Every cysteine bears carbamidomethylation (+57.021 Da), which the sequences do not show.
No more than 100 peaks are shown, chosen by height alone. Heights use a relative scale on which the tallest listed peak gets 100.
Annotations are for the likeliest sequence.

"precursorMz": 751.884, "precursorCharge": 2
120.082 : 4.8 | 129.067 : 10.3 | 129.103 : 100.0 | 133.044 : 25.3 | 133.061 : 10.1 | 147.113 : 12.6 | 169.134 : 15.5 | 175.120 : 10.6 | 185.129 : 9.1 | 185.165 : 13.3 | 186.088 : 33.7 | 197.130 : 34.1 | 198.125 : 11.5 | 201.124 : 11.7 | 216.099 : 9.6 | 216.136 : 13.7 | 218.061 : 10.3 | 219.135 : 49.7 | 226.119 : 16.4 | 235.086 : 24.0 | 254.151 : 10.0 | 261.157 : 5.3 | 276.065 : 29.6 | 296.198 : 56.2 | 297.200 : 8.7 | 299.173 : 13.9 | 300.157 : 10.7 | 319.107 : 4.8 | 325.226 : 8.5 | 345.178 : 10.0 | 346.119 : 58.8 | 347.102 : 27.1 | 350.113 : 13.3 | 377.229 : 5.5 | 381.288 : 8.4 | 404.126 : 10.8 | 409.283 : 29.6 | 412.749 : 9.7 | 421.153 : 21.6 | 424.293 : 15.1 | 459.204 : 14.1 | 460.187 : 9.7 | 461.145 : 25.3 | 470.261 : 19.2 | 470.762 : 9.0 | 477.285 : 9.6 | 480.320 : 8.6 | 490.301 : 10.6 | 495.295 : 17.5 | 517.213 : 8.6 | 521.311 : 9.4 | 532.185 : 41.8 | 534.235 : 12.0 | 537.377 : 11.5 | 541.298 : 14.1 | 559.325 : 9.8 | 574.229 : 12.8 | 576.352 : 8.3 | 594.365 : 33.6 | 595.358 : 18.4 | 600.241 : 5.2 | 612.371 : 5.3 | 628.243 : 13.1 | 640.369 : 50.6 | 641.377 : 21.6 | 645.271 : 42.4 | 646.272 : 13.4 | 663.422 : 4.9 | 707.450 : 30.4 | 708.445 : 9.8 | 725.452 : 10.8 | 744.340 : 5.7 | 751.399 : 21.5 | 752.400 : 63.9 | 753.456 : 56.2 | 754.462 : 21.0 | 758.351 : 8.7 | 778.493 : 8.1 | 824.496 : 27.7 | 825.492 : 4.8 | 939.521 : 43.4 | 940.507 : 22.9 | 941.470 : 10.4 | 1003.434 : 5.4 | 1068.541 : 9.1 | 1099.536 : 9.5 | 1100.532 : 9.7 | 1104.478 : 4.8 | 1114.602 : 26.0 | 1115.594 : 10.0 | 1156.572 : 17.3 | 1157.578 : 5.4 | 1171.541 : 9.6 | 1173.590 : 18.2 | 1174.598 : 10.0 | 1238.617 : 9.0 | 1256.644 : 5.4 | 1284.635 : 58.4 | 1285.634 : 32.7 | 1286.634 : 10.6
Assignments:
219.135	y2+ +IS
345.178	b3+ +TS[Formyl]K
541.298	b5+ +PV
640.369	b6+ +V
377.229	b7++ +I
824.496	b8+ +A
412.749	b8++
939.521	b9+ +D
470.261	b9++
1099.536	b10+ +C
1156.572	b11+ +G
1284.635	b12+ +Q
201.124	y2-H2O+
612.371	a6+
296.198	PVV internal
299.173	GQI internal
300.157	IAD internal
325.226	KPV internal
346.119	CGQ internal
347.102	ADC internal
404.126	ADCG internal
409.283	PVVI internal
424.293	KPVV internal
459.204	CGQI internal
460.187	IADC internal
461.145	DCGQ internal
480.320	PVVIA internal
133.044	Imm-C(cam)
297.200	PVV internal 13C
470.762	b9++ 13C
641.377	b6+ 13C
825.492	b8+ 13C
1100.532	b10+ 13C
1157.578	b11+ 13C
1285.634	b12+ 13C
1286.634	b12+ 13C2
Proposed sequence: TS[Formyl]KPVVIADCGQIS (50%); or T[Formyl]SKPVVIADCGQIS (15%); or [Formyl]-TSKPVVIADCGQIS (5%)
These differ only in where the modification sits.

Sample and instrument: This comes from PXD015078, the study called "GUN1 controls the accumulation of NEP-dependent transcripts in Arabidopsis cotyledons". Organism: Arabidopsis thaliana. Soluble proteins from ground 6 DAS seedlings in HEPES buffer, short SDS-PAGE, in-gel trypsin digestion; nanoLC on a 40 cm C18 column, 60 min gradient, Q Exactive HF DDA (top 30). Proteins were digested with trypsin.